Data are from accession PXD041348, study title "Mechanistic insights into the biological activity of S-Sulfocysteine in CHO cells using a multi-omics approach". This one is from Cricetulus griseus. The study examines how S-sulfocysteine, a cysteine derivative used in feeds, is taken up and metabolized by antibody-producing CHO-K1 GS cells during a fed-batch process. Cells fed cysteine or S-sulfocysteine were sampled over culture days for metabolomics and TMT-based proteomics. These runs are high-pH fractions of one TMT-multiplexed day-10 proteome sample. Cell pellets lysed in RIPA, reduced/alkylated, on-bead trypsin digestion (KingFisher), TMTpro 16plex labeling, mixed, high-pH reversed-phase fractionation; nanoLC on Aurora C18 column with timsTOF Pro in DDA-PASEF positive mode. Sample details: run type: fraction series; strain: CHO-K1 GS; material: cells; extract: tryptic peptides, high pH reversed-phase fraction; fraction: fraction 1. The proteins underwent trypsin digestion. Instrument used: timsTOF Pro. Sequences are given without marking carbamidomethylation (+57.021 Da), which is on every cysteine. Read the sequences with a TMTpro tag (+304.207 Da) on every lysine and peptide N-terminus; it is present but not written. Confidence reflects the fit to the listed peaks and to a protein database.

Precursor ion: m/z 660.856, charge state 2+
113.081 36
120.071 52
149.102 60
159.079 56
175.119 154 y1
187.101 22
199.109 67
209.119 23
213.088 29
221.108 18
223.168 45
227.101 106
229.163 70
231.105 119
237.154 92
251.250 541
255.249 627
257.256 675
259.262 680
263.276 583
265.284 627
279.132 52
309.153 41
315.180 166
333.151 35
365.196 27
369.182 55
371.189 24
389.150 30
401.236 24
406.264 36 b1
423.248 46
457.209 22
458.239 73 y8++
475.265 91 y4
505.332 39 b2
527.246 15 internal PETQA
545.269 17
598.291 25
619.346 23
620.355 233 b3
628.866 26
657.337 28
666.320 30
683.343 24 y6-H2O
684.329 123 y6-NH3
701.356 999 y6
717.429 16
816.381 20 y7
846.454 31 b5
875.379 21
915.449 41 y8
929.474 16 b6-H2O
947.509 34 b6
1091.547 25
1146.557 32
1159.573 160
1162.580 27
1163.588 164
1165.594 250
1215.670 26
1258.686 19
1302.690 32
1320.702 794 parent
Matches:
  TVDPETQAR - near certain, 99%
Mods: only the fixed ones | Chemical formula: C49[13C]7H94N14[15N]2O20 | Share of listed intensity explained: 31% | Bonds covered: 6 of 8 | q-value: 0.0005 | Observed mass: 1319.697 Da | Order not shown by the fragments: P4-E5, Q7-A8